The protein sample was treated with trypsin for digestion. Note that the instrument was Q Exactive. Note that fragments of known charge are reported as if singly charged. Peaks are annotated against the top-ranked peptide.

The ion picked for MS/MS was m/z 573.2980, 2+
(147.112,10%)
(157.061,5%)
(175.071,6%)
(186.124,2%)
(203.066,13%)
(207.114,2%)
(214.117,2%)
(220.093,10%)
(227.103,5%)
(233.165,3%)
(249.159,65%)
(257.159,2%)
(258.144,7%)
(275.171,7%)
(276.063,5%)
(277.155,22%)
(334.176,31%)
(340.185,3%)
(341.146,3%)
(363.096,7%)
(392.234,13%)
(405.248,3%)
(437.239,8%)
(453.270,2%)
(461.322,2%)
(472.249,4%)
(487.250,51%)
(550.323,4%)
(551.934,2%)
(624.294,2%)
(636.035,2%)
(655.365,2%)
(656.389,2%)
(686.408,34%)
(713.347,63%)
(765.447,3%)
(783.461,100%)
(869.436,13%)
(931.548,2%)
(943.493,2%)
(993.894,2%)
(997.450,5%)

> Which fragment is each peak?
y1 +K 147.112, y2 +Q 275.171, y4 +PD 487.250, y6 +PE 713.347, y8 +GV 869.436, b2 +YI 277.155, b3 +G 334.176, y2-H2O 257.159, y2-NH3 258.144, a2 249.159, int. PE 227.103, int. PDQ 341.146

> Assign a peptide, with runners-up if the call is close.
YIGVPEPDQK
Certainty: almost certain, 98%